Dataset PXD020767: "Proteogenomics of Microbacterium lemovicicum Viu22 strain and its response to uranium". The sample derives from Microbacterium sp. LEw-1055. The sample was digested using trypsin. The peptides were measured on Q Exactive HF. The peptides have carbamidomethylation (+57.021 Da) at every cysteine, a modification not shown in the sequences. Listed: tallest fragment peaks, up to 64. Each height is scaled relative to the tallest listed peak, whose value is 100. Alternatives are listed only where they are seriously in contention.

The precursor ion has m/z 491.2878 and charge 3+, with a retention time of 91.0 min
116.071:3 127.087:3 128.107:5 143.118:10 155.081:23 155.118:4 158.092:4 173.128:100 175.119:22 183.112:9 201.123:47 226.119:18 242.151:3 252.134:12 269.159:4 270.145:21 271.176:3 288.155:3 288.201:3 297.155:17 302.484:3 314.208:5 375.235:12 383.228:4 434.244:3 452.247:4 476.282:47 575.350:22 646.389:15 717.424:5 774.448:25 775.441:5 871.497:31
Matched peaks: 173.128 = a2; 476.282 = y4; 201.123 = b2; 871.497 = y9; 774.448 = y8; 155.081 = int(PG); 575.350 = y5; 175.119 = y1; 270.145 = int(LSS-H2O); 226.119 = int(PGA); 297.155 = int(PGAA); 646.389 = y6; 375.235 = y3; 183.112 = b2-H2O; 717.424 = y7; 314.208 = b3; 158.092 = y1-NH3; 383.228 = b4-H2O; 127.087 = int(PG-CO); 271.176 = y2-NH3; 288.201 = y2; 288.155 = int(LSS); 242.151 = int(AAV)
Peptide: SLLSSIPGAAVTSIR
Match probability: 99%
Mods: none
Calculated monoisotopic mass: 1470.8406 Da
Precursor error: +0.7 ppm
Explained intensity: 89%
Cleavages seen: 11 of 14
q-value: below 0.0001
Protein: DNA-directed RNA polymerase subunit alpha (rpoA, A0A147EWD2)
Location: 41-55
Order not shown by the fragments: S1-L2, S4-I6